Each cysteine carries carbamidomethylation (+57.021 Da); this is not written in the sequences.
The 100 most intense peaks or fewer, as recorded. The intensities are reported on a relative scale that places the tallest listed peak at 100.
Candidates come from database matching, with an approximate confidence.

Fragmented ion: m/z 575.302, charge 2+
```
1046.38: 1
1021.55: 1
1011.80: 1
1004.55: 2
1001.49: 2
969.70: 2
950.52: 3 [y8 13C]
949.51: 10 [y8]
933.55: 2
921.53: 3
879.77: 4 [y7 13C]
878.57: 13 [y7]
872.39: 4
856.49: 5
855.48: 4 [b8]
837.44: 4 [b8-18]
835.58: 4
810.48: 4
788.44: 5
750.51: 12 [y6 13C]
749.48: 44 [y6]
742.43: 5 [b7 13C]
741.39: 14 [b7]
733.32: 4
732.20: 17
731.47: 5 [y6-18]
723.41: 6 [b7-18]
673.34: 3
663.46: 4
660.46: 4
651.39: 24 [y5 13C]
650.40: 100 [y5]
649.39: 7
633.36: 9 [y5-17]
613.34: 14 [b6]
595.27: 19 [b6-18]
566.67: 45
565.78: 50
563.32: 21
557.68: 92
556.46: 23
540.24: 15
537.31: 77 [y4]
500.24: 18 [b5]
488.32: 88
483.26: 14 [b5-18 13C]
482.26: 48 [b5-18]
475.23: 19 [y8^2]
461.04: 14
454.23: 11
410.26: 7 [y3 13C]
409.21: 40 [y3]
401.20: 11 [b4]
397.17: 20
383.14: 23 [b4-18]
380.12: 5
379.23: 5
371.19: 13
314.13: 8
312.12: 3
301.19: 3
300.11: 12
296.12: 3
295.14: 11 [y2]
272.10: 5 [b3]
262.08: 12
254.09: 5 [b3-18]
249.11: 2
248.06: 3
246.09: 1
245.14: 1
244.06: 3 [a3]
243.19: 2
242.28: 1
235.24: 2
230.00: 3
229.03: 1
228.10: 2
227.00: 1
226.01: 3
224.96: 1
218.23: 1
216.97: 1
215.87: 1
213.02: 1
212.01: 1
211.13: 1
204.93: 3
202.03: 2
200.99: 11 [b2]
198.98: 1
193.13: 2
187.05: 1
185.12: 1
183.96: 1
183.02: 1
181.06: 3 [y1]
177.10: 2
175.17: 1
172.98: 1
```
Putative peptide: EAAEVLQNNR(+6)
Estimated confidence: 0.99
Molecular formula: C40[13C]6H78N16O18 | Monoisotopic mass: 1148.5881 Da | Matched intensity: 51% | Backbone bonds with an ion: 8 of 9 | Protein's organism: Homo sapiens | Precursor neutral mass: 1148.589 Da

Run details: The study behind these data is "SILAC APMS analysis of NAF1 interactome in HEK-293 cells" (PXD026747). Species: Homo sapiens. The sample: strain: Flp-In T-REx 293; material: cells; time: 3 h induction. Proteins were cut into peptides with trypsin. Spectra from LTQ Orbitrap Elite. Expect fragment mass errors of up to 0.5 m/z.